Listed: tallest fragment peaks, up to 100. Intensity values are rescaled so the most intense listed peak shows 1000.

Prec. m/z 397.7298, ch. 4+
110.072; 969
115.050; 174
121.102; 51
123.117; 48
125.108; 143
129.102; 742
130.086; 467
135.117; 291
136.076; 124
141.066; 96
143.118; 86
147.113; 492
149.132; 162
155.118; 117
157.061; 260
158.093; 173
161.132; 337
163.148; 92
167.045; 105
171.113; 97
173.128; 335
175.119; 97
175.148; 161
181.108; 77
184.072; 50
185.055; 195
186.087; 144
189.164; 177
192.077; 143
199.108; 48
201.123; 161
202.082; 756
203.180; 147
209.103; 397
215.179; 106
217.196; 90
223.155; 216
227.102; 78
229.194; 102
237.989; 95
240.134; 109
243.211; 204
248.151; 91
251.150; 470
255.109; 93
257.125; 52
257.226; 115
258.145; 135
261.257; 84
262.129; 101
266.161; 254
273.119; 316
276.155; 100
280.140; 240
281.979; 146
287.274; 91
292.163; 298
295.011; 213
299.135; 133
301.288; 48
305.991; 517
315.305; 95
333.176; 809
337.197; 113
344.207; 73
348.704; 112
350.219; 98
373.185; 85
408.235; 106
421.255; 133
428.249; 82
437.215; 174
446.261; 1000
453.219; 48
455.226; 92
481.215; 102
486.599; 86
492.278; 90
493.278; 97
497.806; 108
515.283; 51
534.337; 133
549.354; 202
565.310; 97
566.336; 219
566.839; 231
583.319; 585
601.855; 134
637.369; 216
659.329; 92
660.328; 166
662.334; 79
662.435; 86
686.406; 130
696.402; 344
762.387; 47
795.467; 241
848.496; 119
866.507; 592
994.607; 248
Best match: LSNAAHKAVLHIGEK
How sure: 99%
Modifications: none
Molecular formula: C70H118N22O20
Protein match: Thyroxine-binding globulin (SERPINA7, P05543)
Organism: Homo sapiens
Order taken from the database: none
What each peak is: 110.072 is imm(H), 129.102 is y(1)-H2O, 130.086 is y(1)-NH3, 147.113 is y(1), 173.128 is a(2), 201.123 is b(2), 255.109 is internal-SNA-H2O, 257.125 is internal-NAA, 258.145 is y(2)-H2O, 273.119 is internal-SNA, 276.155 is y(2), 280.140 is internal-AAH, 292.163 is y(5)++, 333.176 is y(3), 337.197 is internal-AHK, 348.704 is y(6)++, 350.219 is internal-VLH, 408.235 is internal-AAHK, 421.255 is internal-AVLH, 428.249 is y(4)-H2O, 437.215 is internal-HIGE, 446.261 is y(4), 492.278 is y(14)+++, 497.806 is y(9)++, 565.310 is y(5)-H2O, 566.336 is y(10)++, 566.839 is y(10)++ iso1, 583.319 is y(5), 601.855 is y(11)++, 637.369 is y(12)++, 696.402 is y(6), 795.467 is y(7), 848.496 is y(8)-H2O, 866.507 is y(8), 994.607 is y(9)

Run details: The sample originates from Homo sapiens. Digestion enzyme: trypsin. Ion dissociation was performed by HCD.